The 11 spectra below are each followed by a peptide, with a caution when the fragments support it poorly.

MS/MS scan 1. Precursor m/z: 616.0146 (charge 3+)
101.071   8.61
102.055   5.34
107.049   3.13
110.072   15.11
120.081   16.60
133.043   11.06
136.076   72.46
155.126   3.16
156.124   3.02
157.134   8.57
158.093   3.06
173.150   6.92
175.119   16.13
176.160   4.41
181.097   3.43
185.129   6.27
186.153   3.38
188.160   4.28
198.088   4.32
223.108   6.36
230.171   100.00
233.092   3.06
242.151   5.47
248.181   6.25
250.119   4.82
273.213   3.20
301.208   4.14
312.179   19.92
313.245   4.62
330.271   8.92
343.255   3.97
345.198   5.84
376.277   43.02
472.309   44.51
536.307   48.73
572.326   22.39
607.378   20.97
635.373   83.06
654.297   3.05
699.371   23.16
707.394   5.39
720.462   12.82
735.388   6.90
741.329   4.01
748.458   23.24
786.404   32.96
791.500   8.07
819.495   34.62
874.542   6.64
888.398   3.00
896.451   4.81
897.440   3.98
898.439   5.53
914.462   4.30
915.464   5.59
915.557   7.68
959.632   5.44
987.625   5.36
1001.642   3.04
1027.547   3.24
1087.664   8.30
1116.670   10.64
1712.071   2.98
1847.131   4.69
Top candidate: K(tmt)NYLALQSYC(cam)K(tmt)
P(correct): 98%
Peak labels:
m/z 376.277: y(1) +K(tmt)
m/z 536.307: y(2) +C(cam)
m/z 699.371: y(3) +Y
m/z 786.404: y(4) +S
m/z 914.462: y(5) +Q
m/z 1027.547: y(6) +L
m/z 472.309: b(2) +K(tmt)N
m/z 635.373: b(3) +Y
m/z 748.458: b(4) +L
m/z 819.495: b(5) +A
m/z 896.451: y(5)-18
m/z 897.440: y(5)-17
m/z 915.557: b(6)-17
m/z 330.271: a(1)
m/z 607.378: a(3)
m/z 720.462: a(4)
m/z 791.500: a(5)
m/z 157.134: internal LA-28
m/z 185.129: internal LA
m/z 242.151: internal LQ
m/z 101.071: imm. Q
m/z 133.043: imm. C(cam)
m/z 136.076: imm. Y
m/z 230.171: intact tag

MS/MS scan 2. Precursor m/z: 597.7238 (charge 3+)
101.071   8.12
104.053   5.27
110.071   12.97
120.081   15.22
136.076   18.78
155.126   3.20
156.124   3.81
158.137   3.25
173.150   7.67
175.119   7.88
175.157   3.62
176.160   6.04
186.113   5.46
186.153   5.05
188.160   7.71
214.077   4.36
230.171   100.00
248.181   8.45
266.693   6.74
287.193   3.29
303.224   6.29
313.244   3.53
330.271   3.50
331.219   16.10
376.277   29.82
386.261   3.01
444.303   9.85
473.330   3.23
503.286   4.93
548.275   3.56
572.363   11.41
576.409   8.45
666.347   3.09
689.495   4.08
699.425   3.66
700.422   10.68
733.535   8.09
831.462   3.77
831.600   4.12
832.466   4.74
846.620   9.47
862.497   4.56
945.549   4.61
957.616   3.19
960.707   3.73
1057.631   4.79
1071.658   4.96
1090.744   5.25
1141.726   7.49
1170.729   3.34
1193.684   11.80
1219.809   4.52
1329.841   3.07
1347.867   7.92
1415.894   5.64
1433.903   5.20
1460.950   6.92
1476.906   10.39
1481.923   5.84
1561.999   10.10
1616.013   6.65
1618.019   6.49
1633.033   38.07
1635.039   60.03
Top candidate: (tmt)-TLQQMLLK(tmt)K(tmt) picked at isotope +1
P(correct): 99%
Peak labels:
m/z 376.277: y(1) +K(tmt)
m/z 733.535: y(2) +K(tmt)
m/z 846.620: y(3) +L
m/z 1090.744: y(5) +ML
m/z 331.219: b(1) +(tmt)-T
m/z 444.303: b(2) +L
m/z 572.363: b(3) +Q
m/z 700.422: b(4) +Q
m/z 831.462: b(5) +M
m/z 1057.631: b(7) +LL
m/z 1329.841: y(7)-17
m/z 303.224: a(1)
m/z 101.071: imm. Q
m/z 104.053: imm. M
m/z 230.171: intact tag
m/z 832.466: b(5) iso1

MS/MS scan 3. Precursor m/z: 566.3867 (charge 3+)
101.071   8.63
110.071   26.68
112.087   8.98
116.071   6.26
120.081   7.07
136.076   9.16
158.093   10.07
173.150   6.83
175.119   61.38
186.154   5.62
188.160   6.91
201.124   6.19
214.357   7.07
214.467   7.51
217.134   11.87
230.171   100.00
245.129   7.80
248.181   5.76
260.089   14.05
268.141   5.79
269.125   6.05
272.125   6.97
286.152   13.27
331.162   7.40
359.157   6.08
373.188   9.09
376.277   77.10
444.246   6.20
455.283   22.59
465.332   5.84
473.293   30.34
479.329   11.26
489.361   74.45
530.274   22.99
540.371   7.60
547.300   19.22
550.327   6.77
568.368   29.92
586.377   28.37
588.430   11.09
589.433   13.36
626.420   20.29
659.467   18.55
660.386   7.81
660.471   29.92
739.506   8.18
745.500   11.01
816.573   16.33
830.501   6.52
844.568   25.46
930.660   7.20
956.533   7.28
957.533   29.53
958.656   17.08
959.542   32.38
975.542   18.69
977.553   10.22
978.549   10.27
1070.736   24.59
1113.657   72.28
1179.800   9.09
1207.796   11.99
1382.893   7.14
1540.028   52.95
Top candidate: (tmt)-GTK(tmt)VILHLK(tmt) picked at isotope +1
P(correct): 99%
Peak labels:
m/z 376.277: y(1) +K(tmt)
m/z 489.361: y(2) +L
m/z 626.420: y(3) +H
m/z 739.506: y(4) +L
m/z 745.500: b(3) +(tmt)-GTK(tmt)
m/z 844.568: b(4) +V
m/z 479.329: b(5)(2+) +I
m/z 1070.736: b(6) +L
m/z 1207.796: b(7) +H
m/z 816.573: a(4)
m/z 1179.800: a(7)
m/z 110.071: imm. H
m/z 230.171: intact tag

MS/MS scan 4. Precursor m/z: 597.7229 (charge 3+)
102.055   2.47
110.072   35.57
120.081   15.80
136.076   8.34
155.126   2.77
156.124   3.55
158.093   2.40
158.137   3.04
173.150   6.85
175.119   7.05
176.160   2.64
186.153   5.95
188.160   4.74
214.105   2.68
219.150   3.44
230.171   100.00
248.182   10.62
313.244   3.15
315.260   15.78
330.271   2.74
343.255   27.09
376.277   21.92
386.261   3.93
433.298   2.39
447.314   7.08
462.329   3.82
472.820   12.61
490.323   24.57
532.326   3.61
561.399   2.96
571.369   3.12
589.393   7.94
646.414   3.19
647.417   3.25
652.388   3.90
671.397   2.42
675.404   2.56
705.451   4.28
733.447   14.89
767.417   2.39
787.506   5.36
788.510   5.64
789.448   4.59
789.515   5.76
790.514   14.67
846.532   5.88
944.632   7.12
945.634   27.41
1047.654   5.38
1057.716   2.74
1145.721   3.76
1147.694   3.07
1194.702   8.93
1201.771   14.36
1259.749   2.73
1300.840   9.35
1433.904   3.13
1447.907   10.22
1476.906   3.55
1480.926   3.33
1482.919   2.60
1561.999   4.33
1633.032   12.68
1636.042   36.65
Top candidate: (tmt)-LFVGSIPK(tmt)NK(tmt) picked at isotope +1
P(correct): 99%
Peak labels:
m/z 376.277: y(1) +K(tmt)
m/z 944.632: y(4) +PK(tmt)N
m/z 472.820: y(4)(2+)
m/z 1057.716: y(5) +I
m/z 1201.771: y(7) +GS
m/z 1447.907: y(9) +FV
m/z 343.255: b(1) +(tmt)-L
m/z 490.323: b(2) +F
m/z 589.393: b(3) +V
m/z 646.414: b(4) +G
m/z 733.447: b(5) +S
m/z 846.532: b(6) +I
m/z 1300.840: b(8) +PK(tmt)
m/z 315.260: a(1)
m/z 462.329: a(2)
m/z 561.399: a(3)
m/z 705.451: a(5)
m/z 120.081: imm. F
m/z 230.171: intact tag
m/z 647.417: b(4) iso1
m/z 945.634: y(4) iso1

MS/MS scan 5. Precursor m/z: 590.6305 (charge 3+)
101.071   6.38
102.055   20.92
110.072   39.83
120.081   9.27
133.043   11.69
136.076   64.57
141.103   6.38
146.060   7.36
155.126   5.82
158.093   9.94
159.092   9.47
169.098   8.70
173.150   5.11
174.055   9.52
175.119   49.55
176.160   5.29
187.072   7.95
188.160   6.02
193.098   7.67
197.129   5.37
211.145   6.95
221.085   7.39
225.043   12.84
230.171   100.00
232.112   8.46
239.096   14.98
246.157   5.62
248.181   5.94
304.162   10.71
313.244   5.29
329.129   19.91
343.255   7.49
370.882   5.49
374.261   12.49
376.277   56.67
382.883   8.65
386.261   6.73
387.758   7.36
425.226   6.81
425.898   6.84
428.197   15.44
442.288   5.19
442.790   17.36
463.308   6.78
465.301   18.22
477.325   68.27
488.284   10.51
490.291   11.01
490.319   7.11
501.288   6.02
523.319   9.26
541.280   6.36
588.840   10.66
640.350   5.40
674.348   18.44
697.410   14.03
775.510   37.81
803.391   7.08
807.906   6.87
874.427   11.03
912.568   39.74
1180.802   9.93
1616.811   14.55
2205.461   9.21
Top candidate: LPAC(cam)VVDC(cam)GTGYTK(tmt)
P(correct): 90%
Peak labels:
m/z 376.277: y(1) +K(tmt)
m/z 477.325: y(2) +T
m/z 697.410: y(4) +GY
m/z 211.145: b(2) +LP
m/z 541.280: b(5) +AC(cam)V
m/z 640.350: b(6) +V
m/z 329.129: internal PAC(cam)
m/z 428.197: internal PAC(cam)V
m/z 133.043: imm. C(cam)
m/z 136.076: imm. Y
m/z 230.171: intact tag

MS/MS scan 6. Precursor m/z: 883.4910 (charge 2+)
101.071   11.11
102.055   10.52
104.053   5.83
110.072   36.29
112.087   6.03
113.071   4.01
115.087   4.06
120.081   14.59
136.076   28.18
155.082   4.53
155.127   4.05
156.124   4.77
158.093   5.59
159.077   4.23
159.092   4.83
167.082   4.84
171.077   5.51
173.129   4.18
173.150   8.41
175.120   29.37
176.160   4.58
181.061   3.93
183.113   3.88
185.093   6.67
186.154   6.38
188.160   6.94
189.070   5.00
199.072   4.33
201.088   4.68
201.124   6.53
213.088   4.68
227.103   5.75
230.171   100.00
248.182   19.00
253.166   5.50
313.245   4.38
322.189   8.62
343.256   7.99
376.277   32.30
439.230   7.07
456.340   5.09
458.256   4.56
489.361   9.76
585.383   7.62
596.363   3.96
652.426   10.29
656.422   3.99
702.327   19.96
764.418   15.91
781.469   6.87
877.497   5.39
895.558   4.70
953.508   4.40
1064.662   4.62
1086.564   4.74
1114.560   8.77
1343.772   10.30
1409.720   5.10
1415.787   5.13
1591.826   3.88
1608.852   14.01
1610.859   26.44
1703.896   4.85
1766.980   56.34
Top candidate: GMLREDAVLEYLK(tmt)
P(correct): 99%
Peak labels:
m/z 376.277: y(1) +K(tmt)
m/z 489.361: y(2) +L
m/z 652.426: y(3) +Y
m/z 781.469: y(4) +E
m/z 1064.662: y(7) +AVL
m/z 189.070: b(2) +GM
m/z 458.256: b(4) +LR
m/z 702.327: b(6) +ED
m/z 1114.560: b(10)
m/z 1086.564: a(10)
m/z 102.055: imm. E
m/z 104.053: imm. M
m/z 112.087: imm. R-17
m/z 136.076: imm. Y
m/z 230.171: intact tag

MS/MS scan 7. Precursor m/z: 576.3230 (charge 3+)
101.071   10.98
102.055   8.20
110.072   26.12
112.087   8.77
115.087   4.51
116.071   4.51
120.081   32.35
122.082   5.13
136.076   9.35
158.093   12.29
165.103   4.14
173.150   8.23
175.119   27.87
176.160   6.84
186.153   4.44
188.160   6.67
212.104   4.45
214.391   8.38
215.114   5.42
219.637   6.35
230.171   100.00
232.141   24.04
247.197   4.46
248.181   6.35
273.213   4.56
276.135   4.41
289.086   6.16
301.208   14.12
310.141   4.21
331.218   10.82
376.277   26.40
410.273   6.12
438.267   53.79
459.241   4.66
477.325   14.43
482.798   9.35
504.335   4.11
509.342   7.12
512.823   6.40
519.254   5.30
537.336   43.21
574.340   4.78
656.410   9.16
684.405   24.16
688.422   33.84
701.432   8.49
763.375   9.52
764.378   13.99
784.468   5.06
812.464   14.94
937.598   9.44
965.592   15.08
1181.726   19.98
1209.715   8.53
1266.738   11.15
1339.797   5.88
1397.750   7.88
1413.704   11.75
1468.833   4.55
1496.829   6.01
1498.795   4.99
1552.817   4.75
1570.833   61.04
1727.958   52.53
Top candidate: (tmt)-TFK(tmt)EPFGTEGR
P(correct): 80%
Other candidates: other, probability 20%
Peak labels:
m/z 175.119: y(1) +R
m/z 232.141: y(2) +G
m/z 519.254: y(5) +GTE
m/z 763.375: y(7) +PF
m/z 331.218: b(1) +(tmt)-T
m/z 482.798: b(4)(2+) +FK(tmt)E
m/z 158.093: y(1)-17
m/z 215.114: y(2)-17
m/z 102.055: imm. E
m/z 112.087: imm. R-17
m/z 120.081: imm. F
m/z 230.171: intact tag

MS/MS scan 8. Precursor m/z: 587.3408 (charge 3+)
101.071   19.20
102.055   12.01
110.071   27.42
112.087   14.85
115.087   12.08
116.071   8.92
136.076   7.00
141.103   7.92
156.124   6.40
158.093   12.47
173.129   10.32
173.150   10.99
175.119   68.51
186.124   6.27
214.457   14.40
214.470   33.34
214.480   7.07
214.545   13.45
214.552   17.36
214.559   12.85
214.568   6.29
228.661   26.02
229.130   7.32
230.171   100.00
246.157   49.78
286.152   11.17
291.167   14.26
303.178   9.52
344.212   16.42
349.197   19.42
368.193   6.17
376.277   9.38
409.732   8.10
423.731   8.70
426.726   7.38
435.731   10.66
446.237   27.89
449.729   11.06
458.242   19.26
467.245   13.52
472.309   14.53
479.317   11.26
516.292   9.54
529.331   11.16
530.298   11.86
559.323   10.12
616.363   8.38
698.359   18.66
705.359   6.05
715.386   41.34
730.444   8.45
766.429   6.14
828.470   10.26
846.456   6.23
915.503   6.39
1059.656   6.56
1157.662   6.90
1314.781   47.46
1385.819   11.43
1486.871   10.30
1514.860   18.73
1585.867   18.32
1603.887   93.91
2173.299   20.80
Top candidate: (tmt)-KNQK(tmt)LEDAEAR
P(correct): 45%
Other candidates: K(tmt)NQK(tmt)LEDAEAR, probability 30%; other, probability 25%
Peak labels, taking the likeliest candidate:
m/z 175.119: y(1) +R
m/z 246.157: y(2) +A
m/z 446.237: y(4) +AE
m/z 472.309: b(2) +(tmt)-KN
m/z 479.317: b(4)(2+) +QK(tmt)
m/z 1314.781: b(7) +LED
m/z 1385.819: b(8) +A
m/z 1514.860: b(9) +E
m/z 158.093: y(1)-17
m/z 229.130: y(2)-17
m/z 1486.871: a(9)
m/z 101.071: imm. Q
m/z 102.055: imm. E
m/z 112.087: imm. R-17
m/z 230.171: intact tag

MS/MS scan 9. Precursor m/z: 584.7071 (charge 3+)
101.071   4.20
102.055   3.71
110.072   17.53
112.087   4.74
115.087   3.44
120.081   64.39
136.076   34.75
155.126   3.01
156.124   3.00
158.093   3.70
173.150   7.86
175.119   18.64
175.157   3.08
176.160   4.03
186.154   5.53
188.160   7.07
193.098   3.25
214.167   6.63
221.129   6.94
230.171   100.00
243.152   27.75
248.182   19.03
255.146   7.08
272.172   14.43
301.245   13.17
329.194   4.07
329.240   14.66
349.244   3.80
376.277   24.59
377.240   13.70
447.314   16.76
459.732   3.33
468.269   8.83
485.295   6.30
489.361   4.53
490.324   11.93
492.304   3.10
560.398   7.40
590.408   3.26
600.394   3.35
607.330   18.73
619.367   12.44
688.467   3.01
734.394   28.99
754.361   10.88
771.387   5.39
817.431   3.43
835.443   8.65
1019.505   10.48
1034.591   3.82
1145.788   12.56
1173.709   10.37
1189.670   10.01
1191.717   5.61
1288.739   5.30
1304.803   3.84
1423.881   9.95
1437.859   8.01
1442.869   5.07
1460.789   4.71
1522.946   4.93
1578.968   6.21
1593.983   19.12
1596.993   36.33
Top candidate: (tmt)-VYDLNK(tmt)IAK(tmt) picked at isotope +1
P(correct): 99%
Peak labels:
m/z 376.277: y(1) +K(tmt)
m/z 447.314: y(2) +A
m/z 560.398: y(3) +I
m/z 329.240: b(1) +(tmt)-V
m/z 492.304: b(2) +Y
m/z 607.330: b(3) +D
m/z 1191.717: b(6) +LNK(tmt)
m/z 1304.803: b(7) +I
m/z 817.431: b(5)-17
m/z 1173.709: b(6)-18
m/z 301.245: a(1)
m/z 136.076: imm. Y
m/z 230.171: intact tag

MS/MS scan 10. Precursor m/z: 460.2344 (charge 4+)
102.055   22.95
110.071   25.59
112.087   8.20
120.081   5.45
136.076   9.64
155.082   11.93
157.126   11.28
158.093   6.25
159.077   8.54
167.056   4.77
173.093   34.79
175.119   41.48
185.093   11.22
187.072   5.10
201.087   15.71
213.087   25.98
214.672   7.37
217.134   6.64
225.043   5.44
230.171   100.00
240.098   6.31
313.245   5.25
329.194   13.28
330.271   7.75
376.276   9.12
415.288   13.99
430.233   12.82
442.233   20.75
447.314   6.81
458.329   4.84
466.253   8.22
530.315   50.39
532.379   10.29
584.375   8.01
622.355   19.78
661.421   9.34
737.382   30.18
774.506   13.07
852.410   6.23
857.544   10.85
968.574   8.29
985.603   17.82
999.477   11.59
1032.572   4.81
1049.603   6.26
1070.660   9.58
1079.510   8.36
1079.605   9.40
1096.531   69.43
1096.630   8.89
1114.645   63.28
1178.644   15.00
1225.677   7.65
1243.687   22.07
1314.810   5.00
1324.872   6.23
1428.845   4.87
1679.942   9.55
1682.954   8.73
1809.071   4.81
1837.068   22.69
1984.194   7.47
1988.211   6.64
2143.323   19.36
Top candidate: (tmt)-KGDPDPFDDRHPGR
P(correct): 65%
Other candidates: K(tmt)GDPDPFDDRHPGR, probability 30%
Peak labels, taking the likeliest candidate:
m/z 175.119: y(1) +R
m/z 329.194: y(3) +PG
m/z 466.253: y(4) +H
m/z 622.355: y(5) +R
m/z 737.382: y(6) +D
m/z 852.410: y(7) +D
m/z 999.477: y(8) +F
m/z 1096.531: y(9) +P
m/z 415.288: b(2) +(tmt)-KG
m/z 530.315: b(3) +D
m/z 158.093: y(1)-17
m/z 1079.510: y(9)-17
m/z 330.271: a(1)
m/z 110.071: imm. H
m/z 112.087: imm. R-17
m/z 120.081: imm. F
m/z 230.171: intact tag

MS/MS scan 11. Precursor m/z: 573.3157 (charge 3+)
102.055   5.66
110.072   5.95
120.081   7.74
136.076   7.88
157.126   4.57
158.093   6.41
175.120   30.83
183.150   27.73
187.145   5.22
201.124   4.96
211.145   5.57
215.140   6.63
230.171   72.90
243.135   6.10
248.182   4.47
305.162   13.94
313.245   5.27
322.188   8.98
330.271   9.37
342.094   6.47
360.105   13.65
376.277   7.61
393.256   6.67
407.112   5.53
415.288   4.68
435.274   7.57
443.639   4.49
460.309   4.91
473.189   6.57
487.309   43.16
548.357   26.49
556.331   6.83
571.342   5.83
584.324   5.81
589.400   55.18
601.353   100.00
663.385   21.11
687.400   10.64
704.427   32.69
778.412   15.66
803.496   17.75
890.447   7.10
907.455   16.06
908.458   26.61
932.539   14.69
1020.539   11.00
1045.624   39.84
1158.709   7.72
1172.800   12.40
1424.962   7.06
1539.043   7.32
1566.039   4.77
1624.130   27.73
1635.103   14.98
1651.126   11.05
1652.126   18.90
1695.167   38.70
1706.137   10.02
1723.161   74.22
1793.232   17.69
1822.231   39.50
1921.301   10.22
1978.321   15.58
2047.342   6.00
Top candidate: K(tmt)ENPIEDDLIFR
P(correct): 98%
Peak labels:
m/z 175.120: y(1) +R
m/z 322.188: y(2) +F
m/z 435.274: y(3) +I
m/z 548.357: y(4) +L
m/z 663.385: y(5) +D
m/z 778.412: y(6) +D
m/z 907.455: y(7) +E
m/z 1020.539: y(8) +I
m/z 487.309: b(2) +K(tmt)E
m/z 601.353: b(3) +N
m/z 158.093: y(1)-17
m/z 305.162: y(2)-17
m/z 584.324: b(3)-17
m/z 330.271: a(1)
m/z 342.094: internal EDD-18
m/z 360.105: internal EDD
m/z 473.189: internal IEDD
m/z 102.055: imm. E
m/z 120.081: imm. F
m/z 230.171: intact tag

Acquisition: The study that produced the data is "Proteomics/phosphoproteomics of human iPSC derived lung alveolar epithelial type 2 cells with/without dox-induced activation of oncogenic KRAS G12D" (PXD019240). Organism of origin: Homo sapiens. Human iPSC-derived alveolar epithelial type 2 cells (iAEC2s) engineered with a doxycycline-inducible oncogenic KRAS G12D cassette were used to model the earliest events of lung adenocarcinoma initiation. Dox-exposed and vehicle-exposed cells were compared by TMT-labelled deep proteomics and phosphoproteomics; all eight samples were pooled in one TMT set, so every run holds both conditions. Proteolytic enzyme: trypsin. The measurements were made on Q Exactive HF-X. Fragment peaks have been charge-reduced to 1+ wherever their charge could be determined.